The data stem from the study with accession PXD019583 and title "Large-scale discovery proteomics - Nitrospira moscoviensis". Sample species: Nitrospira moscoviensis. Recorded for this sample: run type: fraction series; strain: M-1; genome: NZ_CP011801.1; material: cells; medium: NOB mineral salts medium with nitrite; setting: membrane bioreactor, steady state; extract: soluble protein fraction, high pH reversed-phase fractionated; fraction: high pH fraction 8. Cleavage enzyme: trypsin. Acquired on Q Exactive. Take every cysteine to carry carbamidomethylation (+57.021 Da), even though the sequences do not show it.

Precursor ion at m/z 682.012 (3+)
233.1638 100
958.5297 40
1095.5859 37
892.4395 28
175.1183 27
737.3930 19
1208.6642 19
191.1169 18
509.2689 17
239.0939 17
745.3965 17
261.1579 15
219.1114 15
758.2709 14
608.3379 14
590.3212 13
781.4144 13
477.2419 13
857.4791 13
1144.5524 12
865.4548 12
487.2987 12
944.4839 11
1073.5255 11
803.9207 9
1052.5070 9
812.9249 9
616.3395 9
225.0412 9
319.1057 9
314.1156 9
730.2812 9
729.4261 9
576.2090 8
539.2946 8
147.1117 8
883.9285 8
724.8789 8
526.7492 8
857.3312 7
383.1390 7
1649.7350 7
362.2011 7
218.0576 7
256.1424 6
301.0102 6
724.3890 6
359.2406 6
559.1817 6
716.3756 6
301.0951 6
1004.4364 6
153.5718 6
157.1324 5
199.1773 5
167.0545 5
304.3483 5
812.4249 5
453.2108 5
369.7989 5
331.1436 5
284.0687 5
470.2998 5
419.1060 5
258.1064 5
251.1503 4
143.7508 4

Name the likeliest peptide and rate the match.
{"FICGTQELHTQLEQAIR": 0.99}

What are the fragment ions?
233.1638 [a2], 958.5297 [y8], 1095.5859 [y9], 892.4395 [y15^2], 175.1183 [y1], 1208.6642 [y10], 261.1579 [b2], 857.4791 [y7], 487.2987 [y4], 803.9207 [y14-NH3^2], 812.9249 [y14^2+i], 616.3395 [y5], 319.1057 [int CGT], 729.4261 [y6], 539.2946 [y9-H2O^2], 883.9285 [y15-NH3^2], 724.8789 [y12-NH3^2], 218.0576 [int CG], 724.3890 [y12-H2O^2], 359.2406 [y3], 301.0951 [int CGT-H2O], 812.4249 [y14^2], 331.1436 [int ICG], 258.1064 [int QE], 251.1503 [int LH]

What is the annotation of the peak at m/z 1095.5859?
That's y9 at m/z 1095.5859, in other words the last 9 residues (HTQLEQAIR), charge 1+.

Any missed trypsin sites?
Count: 0.